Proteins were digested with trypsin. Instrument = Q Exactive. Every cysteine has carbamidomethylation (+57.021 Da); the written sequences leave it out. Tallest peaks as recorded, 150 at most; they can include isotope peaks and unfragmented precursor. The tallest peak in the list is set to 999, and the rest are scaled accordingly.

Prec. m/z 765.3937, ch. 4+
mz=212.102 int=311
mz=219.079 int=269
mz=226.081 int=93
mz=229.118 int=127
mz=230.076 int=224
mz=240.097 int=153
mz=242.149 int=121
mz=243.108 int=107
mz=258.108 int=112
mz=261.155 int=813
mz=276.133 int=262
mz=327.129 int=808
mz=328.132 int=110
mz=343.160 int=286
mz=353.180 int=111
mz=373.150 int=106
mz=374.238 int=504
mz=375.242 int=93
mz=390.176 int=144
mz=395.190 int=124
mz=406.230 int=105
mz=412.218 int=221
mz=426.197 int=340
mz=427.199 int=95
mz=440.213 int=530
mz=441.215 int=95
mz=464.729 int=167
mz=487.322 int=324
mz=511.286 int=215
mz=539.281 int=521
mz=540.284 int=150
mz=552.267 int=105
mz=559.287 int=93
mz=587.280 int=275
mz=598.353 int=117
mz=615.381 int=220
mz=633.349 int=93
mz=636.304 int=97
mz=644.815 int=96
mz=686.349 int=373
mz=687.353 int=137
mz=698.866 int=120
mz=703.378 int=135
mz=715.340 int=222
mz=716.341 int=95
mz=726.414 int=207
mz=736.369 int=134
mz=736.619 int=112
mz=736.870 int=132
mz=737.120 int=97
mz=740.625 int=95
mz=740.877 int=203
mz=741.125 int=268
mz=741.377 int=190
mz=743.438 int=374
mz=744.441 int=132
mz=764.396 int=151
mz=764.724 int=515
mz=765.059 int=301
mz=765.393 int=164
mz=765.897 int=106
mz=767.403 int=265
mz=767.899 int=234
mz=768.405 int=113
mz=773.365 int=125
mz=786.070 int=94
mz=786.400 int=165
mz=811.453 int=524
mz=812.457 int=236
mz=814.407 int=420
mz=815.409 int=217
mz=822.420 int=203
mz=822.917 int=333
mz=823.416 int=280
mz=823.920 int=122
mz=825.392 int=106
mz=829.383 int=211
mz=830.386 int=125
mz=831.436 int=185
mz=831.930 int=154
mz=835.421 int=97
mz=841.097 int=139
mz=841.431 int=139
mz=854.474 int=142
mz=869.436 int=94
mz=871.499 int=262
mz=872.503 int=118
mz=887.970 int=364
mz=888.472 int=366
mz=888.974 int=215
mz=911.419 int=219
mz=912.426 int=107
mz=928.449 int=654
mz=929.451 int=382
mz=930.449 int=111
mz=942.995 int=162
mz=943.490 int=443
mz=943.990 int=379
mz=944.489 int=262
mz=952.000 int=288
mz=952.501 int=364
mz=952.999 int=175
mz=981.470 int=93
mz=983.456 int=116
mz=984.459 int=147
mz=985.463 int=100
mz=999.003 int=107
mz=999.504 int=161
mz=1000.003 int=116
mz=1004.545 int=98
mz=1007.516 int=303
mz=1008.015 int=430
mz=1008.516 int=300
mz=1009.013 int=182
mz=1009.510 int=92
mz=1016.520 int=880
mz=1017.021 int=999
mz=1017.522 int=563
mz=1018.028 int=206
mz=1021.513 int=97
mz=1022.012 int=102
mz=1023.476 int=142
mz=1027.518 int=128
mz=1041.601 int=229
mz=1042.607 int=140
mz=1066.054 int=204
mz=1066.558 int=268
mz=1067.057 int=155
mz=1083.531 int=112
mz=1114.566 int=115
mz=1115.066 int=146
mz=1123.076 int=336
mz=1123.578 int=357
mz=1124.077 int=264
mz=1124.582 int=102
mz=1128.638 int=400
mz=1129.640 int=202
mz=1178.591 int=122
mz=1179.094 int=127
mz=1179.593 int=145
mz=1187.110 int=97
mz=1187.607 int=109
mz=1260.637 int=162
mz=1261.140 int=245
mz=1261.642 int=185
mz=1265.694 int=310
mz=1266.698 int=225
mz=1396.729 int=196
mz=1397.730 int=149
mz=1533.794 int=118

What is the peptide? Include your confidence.
VPNDIFQNVEQLQHMHSGLQQQLLGGK (prob. 99%)

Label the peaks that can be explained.
261.155: y3
374.238: y4
487.322: y5
615.381: y6
743.438: y7
871.499: y8
1041.601: y10
1128.638: y11
1265.694: y12
633.349: y12^2
1396.729: y13
698.866: y13^2
1533.794: y14
767.403: y14^2
887.970: y16^2
952.000: y17^2
1016.520: y18^2
1066.054: y19^2
1123.076: y20^2
1187.110: y21^2
1260.637: y22^2
740.625: y26^4
426.197: b4
539.281: b5
686.349: b6
814.407: b7
928.449: b8
1027.518: b9
598.353: y6-NH3
726.414: y7-NH3
854.474: y8-NH3
822.420: y15-H2O^2
942.995: y17-H2O^2
943.490: y17-NH3^2
1007.516: y18-H2O^2
1008.015: y18-NH3^2
1114.566: y20-NH3^2
1178.591: y21-NH3^2
911.419: b8-NH3
511.286: a5
765.393: parent^4
212.102: int(PN)
229.118: int(DI)
230.076: int(ND)
240.097: int(EQ-H2O)
242.149: int(QL)
243.108: int(QN)
258.108: int(EQ)
276.133: int(FQ)
327.129: int(PND)
343.160: int(NDI)
390.176: int(FQN)
440.213: int(PNDI)
587.280: int(PNDIF)
715.340: int(PNDIFQ)
328.132: int(PND) M+1
375.242: y4 M+1
427.199: b4 M+1
441.215: int(PNDI) M+1
540.284: b5 M+1
687.353: b6 M+1
716.341: int(PNDIFQ) M+1
740.877: y26^4 M+1
741.125: y26^4 M+2
741.377: y26^4 M+3
744.441: y7 M+1
767.899: y14^2 M+1
768.405: y14^2 M+2
815.409: b7 M+1
822.917: y15-H2O^2 M+1
823.416: y15-H2O^2 M+2
823.920: y15-H2O^2 M+3
872.503: y8 M+1
888.472: y16^2 M+1
888.974: y16^2 M+2
912.426: b8-NH3 M+1
929.451: b8 M+1
930.449: b8 M+2
943.990: y17-NH3^2 M+1
944.489: y17-NH3^2 M+2
952.501: y17^2 M+1
952.999: y17^2 M+2
1008.516: y18-NH3^2 M+1
1009.013: y18-NH3^2 M+2
1009.510: y18-NH3^2 M+3
1017.021: y18^2 M+1
1017.522: y18^2 M+2
1018.028: y18^2 M+3
1042.607: y10 M+1
1066.558: y19^2 M+1
1067.057: y19^2 M+2
1115.066: y20-NH3^2 M+1
1123.578: y20^2 M+1
1124.077: y20^2 M+2
1124.582: y20^2 M+3
1129.640: y11 M+1
1179.094: y21-NH3^2 M+1
1179.593: y21-NH3^2 M+2
1187.607: y21^2 M+1
1261.140: y22^2 M+1
1261.642: y22^2 M+2
1266.698: y12 M+1
1397.730: y13 M+1